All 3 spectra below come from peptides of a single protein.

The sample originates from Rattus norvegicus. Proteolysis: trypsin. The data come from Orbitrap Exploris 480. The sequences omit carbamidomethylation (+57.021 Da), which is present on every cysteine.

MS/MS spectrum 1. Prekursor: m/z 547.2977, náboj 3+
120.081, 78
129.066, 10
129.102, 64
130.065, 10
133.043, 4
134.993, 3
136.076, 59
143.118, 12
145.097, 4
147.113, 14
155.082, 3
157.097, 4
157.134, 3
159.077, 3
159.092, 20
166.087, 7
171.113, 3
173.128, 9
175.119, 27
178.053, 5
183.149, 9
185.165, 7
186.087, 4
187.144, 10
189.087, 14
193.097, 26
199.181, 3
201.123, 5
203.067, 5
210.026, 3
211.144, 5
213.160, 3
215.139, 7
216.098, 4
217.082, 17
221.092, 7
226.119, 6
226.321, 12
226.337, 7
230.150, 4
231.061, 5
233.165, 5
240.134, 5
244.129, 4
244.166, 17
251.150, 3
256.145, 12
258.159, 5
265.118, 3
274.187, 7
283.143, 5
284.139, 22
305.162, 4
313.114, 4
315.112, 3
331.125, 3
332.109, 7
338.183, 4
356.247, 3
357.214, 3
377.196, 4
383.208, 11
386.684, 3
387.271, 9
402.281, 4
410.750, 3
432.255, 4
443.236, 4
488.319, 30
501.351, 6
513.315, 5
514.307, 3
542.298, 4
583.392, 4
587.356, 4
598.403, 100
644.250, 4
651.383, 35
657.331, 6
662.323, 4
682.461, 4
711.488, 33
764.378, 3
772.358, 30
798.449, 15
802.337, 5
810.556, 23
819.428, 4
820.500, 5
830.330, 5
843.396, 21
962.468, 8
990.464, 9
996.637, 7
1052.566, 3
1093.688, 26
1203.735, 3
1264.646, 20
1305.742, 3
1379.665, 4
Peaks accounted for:
| m/z | ion |
|---|---|
| 147.113 | y1 +K |
| 402.281 | y3 +VR |
| 501.351 | y4 +V |
| 598.403 | y5 +P |
| 711.488 | y6 +L |
| 356.247 | y6²⁺ |
| 810.556 | y7 +V |
| 996.637 | y8 +W |
| 1093.688 | y9 +P |
| 217.082 | b2 +TD |
| 332.109 | b3 +D |
| 644.250 | b6 +SQP |
| 830.330 | b7 +W |
| 129.102 | y1-H2O |
| 189.087 | a2 |
| 802.337 | a7 |
| 313.114 | internal DSQ-H2O |
| 331.125 | internal DSQ |
| 383.208 | internal PWV |
| 159.092 | imm W |
Call: TDDSQPWVLPVVRK (99%)

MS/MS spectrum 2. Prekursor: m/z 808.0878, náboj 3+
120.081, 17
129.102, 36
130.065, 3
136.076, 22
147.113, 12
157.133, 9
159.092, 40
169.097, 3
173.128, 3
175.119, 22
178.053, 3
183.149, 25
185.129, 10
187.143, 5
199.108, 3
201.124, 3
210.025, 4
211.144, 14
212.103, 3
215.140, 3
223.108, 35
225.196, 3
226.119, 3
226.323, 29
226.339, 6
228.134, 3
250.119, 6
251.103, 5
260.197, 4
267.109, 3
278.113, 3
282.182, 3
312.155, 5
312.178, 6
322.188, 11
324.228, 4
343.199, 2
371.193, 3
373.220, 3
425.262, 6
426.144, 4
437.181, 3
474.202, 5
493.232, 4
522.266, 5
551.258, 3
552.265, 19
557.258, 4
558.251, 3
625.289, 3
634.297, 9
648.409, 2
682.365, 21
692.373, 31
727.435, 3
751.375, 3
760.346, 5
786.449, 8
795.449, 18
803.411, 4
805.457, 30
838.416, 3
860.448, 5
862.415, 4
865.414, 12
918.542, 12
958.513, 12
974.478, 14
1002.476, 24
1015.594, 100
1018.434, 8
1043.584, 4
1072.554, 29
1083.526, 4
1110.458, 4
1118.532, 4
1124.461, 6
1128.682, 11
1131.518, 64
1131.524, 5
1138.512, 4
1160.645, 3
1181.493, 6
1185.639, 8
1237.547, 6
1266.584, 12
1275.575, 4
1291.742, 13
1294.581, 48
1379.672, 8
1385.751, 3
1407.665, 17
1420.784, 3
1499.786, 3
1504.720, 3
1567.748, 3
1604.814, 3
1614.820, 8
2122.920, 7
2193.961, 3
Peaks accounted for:
| m/z | ion |
|---|---|
| 175.119 | y1 +R |
| 322.188 | y2 +F |
| 226.119 | y3²⁺ +E |
| 522.266 | y4 +A |
| 692.373 | y6 +GL |
| 805.457 | y7 +L |
| 918.542 | y8 +I |
| 1015.594 | y9 +P |
| 1128.682 | y10 +L |
| 1291.742 | y11 +Y |
| 1420.784 | y12 +E |
| 185.129 | b2 +IA |
| 551.258 | b5 +NDH |
| 751.375 | b7 +SL |
| 865.414 | b8 +N |
| 1002.476 | b9 +H |
| 1131.518 | b10 +E |
| 1294.581 | b11 +Y |
| 1407.665 | b12 +L |
| 1504.720 | b13 +P |
| 493.232 | b9-NH3²⁺ |
| 557.258 | b10-H2O²⁺ |
| 157.133 | a2 |
| 974.478 | a9 |
| 1266.584 | a11 |
| 1379.672 | a12 |
| 173.128 | internal SL-CO |
| 183.149 | internal LP-CO |
| 201.124 | internal SL |
| 211.144 | internal LP |
| 228.134 | internal LN |
| 267.109 | internal HE |
| 324.228 | internal LPI |
| 371.193 | internal GLAE |
| 120.081 | imm F |
| 136.076 | imm Y |
Call: IANDHSLNHEYLPILGLAEFR (99%)

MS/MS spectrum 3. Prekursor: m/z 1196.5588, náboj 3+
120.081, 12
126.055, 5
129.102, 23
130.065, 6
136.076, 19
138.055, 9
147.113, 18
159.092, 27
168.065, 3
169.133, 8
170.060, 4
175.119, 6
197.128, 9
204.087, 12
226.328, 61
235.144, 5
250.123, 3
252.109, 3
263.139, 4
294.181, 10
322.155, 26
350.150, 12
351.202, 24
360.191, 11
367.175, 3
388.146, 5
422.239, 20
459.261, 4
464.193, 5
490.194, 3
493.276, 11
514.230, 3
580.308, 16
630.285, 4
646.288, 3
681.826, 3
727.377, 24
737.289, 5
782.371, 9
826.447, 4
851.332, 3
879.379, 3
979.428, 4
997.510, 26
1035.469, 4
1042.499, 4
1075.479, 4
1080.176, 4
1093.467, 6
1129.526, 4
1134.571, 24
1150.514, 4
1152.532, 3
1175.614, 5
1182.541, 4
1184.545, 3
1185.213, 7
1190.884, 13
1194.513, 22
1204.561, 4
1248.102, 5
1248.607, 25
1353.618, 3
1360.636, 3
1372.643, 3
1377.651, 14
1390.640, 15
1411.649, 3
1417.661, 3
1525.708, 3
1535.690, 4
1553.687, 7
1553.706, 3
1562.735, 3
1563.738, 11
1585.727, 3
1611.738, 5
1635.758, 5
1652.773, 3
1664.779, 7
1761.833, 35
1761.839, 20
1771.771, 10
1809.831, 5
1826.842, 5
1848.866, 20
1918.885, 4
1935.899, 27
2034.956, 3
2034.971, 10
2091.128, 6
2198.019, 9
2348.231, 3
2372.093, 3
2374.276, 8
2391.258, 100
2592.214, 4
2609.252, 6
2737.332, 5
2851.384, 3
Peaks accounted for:
| m/z | ion |
|---|---|
| 147.113 | y1 +K |
| 294.181 | y2 +F |
| 351.202 | y3 +G |
| 422.239 | y4 +A |
| 493.276 | y5 +A |
| 580.308 | y6 +S |
| 727.377 | y7 +F |
| 826.447 | y8 +V |
| 997.510 | y10 +NG |
| 1134.571 | y11 +H |
| 1248.607 | y12 +N |
| 1377.651 | y13 +E |
| 1563.738 | y14 +W |
| 782.371 | y14²⁺ |
| 1664.779 | y15 +T |
| 1761.833 | y16 +P |
| 1848.866 | y17 +S |
| 1935.899 | y18 +S |
| 2034.971 | y19 +V |
| 2198.019 | y20 +Y |
| 1248.102 | y23²⁺ +TPV |
| 2609.252 | y24 +N |
| 2737.332 | y25 +K |
| 2851.384 | y26 +N |
| 1562.735 | y29²⁺ +GTD |
| 1080.176 | y30³⁺ +N |
| 350.150 | b2 +WY |
| 464.193 | b3 +N |
| 737.289 | b6 +GTD |
| 851.332 | b7 +N |
| 979.428 | b8 +K |
| 1093.467 | b9 +N |
| 1194.513 | b10 +T |
| 646.288 | b11²⁺ +P |
| 1390.640 | b12 +V |
| 1553.706 | b13 +Y |
| 1652.773 | b14 +V |
| 1826.842 | b16 +SS |
| 129.102 | y1-H2O |
| 1360.636 | y13-NH3 |
| 1918.885 | y18-NH3 |
| 2592.214 | y24-NH3 |
| 1525.708 | y28-NH3²⁺ |
| 1535.690 | b13-H2O |
| 1635.758 | b14-NH3 |
| 322.155 | a2 |
| 1190.884 | precursor-NH3³⁺ |
| 169.133 | internal PV-CO |
| 197.128 | internal PV |
| 235.144 | internal VY-CO |
| 252.109 | internal NH |
| 263.139 | internal VY |
| 360.191 | internal PVY |
| 388.146 | internal NGTD |
| 459.261 | internal PVYV |
| 514.230 | internal PTWE |
| 120.081 | imm F |
| 136.076 | imm Y |
| 159.092 | imm W |
Call: WYNGTDNKNTPVYVSSPTWENHNGVFSAAGFK (99%)

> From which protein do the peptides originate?
Aspartate aminotransferase, cytoplasmic (Got1, P13221).

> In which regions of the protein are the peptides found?
TDDSQPWVLPVVRK (43-56), IANDHSLNHEYLPILGLAEFR (61-81), WYNGTDNKNTPVYVSSPTWENHNGVFSAAGFK (123-154).

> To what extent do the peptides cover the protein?
Of the 413 residues in the protein, the peptides cover 67, or 16%.